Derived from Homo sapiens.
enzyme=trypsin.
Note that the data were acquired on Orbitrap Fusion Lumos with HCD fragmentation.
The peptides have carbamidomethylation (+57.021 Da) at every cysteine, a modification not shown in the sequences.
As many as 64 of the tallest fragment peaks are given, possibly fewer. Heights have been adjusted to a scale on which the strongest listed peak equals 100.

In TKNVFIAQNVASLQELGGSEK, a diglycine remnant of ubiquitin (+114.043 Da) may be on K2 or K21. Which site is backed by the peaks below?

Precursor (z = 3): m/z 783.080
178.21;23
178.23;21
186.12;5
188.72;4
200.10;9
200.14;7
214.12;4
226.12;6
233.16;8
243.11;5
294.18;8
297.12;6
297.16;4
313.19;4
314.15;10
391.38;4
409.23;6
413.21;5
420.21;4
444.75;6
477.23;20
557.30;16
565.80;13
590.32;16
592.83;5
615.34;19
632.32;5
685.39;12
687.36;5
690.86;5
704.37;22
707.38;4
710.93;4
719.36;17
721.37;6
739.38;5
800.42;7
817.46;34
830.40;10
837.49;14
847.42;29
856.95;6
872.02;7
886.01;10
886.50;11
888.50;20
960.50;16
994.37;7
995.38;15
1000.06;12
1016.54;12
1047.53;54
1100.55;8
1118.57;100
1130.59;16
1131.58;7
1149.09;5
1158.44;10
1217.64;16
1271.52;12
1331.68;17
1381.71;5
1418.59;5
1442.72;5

The site is K2, and the peptide is written TK(gg)NVFIAQNVASLQELGGSEK. The observation of b6 at 817.46, y10 at 1047.53 and y11 at 1118.57 is consistent with K2 and inconsistent with K21.

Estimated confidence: high
Peak assignments: y11 (1118.57); y10 (1047.53); b6 (817.46); y8 (847.42); b5 (704.37); y5 (477.23); b7 (888.50); b10++ (615.34); y13 (1331.68); y7 (719.36); y6 (590.32); b4 (557.30); y9 (960.50); b9 (1130.59); y12 (1217.64); b9++ (565.80); b8 (1016.54); y8-NH3 (830.40); int. AQN (314.15); int. AQ (200.10); y11-H2O (1100.55); b6++ (409.23); y14-H2O++ (721.37); b7++ (444.75); int. QN (243.11); int. NV-CO (186.12); int. AQNV (413.21); y14-NH3 (1442.72); int. IAQ (313.19); y4 (420.21); int. NV (214.12)